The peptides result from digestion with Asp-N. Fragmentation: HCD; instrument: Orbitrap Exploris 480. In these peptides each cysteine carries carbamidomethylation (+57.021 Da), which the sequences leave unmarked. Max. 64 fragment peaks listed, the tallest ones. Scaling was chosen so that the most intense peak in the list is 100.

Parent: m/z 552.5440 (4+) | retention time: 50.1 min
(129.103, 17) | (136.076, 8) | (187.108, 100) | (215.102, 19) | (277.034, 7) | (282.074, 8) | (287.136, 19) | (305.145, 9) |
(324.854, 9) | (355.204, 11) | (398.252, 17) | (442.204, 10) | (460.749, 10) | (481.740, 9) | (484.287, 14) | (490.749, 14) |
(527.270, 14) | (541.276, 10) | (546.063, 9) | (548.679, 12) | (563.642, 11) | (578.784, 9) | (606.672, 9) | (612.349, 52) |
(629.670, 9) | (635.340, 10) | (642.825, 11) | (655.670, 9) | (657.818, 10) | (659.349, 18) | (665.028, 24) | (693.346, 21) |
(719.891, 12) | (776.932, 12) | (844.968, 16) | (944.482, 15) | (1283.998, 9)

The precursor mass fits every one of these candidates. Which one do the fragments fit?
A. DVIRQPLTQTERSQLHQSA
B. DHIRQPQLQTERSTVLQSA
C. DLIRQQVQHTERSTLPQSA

Answer: A (DVIRQPLTQTERSQLHQSA).

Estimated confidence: high, 99%
Assigned peaks:
  305.145 y_3
  442.204 y_4
  578.784 y_10²⁺
  642.825 y_11²⁺
  693.346 y_12²⁺
  665.028 y_17³⁺
  215.102 b_2
  484.287 b_4
  612.349 b_5
  355.204 b_6²⁺
  287.136 y_3-H2O
  187.108 a_2
  398.252 int(IRQ)